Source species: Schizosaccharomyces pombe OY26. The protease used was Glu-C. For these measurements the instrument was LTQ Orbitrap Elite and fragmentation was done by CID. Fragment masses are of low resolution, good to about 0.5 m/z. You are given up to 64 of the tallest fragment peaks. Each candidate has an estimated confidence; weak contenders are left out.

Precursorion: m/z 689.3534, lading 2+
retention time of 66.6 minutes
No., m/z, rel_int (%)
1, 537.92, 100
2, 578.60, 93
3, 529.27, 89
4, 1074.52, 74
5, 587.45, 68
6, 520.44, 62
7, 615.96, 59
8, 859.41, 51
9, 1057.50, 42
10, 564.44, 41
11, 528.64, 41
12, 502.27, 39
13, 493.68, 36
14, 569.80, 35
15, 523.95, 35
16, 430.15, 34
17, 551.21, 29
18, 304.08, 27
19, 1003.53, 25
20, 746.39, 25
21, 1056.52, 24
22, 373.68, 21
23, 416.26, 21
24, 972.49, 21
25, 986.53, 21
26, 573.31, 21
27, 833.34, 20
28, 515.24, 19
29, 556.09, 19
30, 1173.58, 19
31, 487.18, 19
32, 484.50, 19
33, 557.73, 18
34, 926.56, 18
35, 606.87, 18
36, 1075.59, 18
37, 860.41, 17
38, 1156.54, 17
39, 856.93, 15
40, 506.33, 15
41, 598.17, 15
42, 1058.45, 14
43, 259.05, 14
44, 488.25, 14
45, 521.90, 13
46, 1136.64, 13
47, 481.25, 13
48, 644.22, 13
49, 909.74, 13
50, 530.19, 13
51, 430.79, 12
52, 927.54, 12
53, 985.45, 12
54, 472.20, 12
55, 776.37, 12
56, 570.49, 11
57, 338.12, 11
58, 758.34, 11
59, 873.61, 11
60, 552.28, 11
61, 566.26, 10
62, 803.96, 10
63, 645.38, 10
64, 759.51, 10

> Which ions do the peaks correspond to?
304.08: y3
1136.64: y10
776.37: b6
1003.53: b8
502.27: b8^2
1074.52: b9
537.92: b9^2
1173.58: b10
587.45: b10^2
615.96: b11^2
481.25: b4-NH3
644.22: b5-NH3
758.34: b6-H2O
985.45: b8-H2O
986.53: b8-NH3
1056.52: b9-H2O
1156.54: b10-NH3
1075.59: b9 isotope

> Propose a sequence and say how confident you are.
QIKQYDNLAVGE
P(correct): 99%

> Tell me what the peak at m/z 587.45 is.
m/z 587.45 is b10^2: the first 10 residues (QIKQYDNLAV), charge 2+.